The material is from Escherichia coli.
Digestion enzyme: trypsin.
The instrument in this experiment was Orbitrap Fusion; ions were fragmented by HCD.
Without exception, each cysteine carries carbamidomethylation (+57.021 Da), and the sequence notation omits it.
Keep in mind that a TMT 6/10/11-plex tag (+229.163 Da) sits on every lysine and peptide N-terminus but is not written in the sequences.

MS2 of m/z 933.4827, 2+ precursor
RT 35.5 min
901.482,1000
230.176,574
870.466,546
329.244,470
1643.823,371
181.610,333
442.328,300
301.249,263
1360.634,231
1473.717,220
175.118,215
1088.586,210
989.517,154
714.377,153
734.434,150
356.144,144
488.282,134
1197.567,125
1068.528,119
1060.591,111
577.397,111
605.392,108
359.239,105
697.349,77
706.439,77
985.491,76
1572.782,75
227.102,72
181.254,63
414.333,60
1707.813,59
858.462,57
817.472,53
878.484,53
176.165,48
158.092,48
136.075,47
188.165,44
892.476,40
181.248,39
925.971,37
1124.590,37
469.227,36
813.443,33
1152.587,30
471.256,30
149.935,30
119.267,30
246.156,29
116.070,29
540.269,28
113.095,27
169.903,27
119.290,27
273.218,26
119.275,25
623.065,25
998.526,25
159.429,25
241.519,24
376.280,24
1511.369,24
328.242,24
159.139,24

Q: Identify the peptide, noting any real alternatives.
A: VLYEM(ox)DGVPEELAR
Certainty: 0.99

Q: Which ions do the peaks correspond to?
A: 175.118: y1; 246.156: y2; 359.239: y3; 488.282: y4; 714.377: y6; 813.443: y7; 870.466: y8; 985.491: y9; 442.328: b2; 605.392: b3; 734.434: b4; 1152.587: b8; 158.092: y1-17; 471.256: y4-17; 697.349: y6-17; 1068.528: y10-64; 1197.567: y11-64; 1360.634: y12-64; 1473.717: y13-64; 989.517: b7-64; 1088.586: b8-64; 577.397: a3; 1124.590: a8; 901.482: parent-64^2; 356.144: internal PEE; 469.227: internal PEEL; 540.269: internal PEELA; 136.075: immonium Y

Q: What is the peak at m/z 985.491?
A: The peak at m/z 985.491 comes from y9, that is, the last 9 residues (DGVPEELAR), charge 1+.